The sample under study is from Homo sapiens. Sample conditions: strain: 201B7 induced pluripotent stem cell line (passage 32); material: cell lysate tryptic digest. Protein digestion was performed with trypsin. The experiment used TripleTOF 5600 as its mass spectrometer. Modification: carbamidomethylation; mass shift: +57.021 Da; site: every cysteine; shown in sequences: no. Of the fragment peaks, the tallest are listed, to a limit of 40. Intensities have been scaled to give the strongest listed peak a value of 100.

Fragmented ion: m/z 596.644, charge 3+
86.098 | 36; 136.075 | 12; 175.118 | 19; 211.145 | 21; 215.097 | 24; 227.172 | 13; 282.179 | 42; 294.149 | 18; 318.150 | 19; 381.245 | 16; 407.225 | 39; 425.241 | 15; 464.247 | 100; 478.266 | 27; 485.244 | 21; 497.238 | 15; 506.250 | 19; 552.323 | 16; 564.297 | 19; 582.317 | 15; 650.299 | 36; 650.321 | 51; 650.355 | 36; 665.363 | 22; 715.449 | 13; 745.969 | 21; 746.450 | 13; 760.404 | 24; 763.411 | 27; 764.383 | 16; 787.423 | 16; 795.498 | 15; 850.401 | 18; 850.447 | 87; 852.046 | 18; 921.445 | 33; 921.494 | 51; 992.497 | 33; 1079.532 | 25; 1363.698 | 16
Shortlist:
  [Acetyl]-ATPLAVNSAASLWGPYK 99%
Chemical formula: C83H126N20O24; Share of listed intensity explained: 54%; Backbone bonds with an ion: 9 of 16; Protein match: Nuclear pore complex protein Nup205 (NUP205, Q92621); Species: Homo sapiens; Stretches of unproven order: A1-T2, P3-L4, A5-N7, S8-A9, P15-K17
Peaks accounted for:
86.098  imm. L/I
136.075  imm. Y
211.145  int PL
282.179  int PLA
294.149  b3-H2O
407.225  y3
425.241  b4
464.247  y4
478.266  b5-H2O
650.321  y5
763.411  y6
787.423  y15 2+
850.447  y7
921.494  y8
1079.532  y10
1363.698  y13